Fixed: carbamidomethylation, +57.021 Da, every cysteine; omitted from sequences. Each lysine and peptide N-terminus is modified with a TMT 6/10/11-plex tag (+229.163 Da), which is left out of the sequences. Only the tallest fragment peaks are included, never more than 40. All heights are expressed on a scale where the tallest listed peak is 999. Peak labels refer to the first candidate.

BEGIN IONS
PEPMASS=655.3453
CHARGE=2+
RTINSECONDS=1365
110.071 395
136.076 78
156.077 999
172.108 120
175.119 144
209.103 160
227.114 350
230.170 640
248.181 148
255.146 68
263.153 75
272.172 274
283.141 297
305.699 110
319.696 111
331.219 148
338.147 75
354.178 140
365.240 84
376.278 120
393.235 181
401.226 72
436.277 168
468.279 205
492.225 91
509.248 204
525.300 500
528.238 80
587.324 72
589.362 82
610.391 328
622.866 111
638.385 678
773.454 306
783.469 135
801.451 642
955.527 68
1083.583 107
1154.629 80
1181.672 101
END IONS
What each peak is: 156.077 -> y1+; 227.114 -> y2+; 509.248 -> y5+; 331.219 -> b1+; 468.279 -> b2+; 525.300 -> b3+; 638.385 -> b4+; 801.451 -> b5+; 401.226 -> b5++; 955.527 -> b7+; 1083.583 -> b8+; 1154.629 -> b9+; 209.103 -> y2-H2O+; 338.147 -> y3-NH3+; 492.225 -> y5-NH3+; 610.391 -> a4+; 773.454 -> a5+; 283.141 -> internal-PGQ; 354.178 -> internal-PGQA; 110.071 -> imm. H; 136.076 -> imm. Y; 230.170 -> cleaved tag
Sequence: THGLYPGQAH, 99%
Modifications: only the fixed ones
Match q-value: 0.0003
Taxon: Mus musculus
Order not fixed by the main ion series: P6-G7

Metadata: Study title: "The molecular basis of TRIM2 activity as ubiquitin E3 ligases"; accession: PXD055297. Species listed for the study: Homo sapiens and Mus musculus. Sample conditions: method: TMT isobaric labelling, high pH reversed-phase fractionation, nanoLC-MS/MS DDA; fraction: fraction 10. Digest: trypsin. The peptide ions were fragmented by HCD.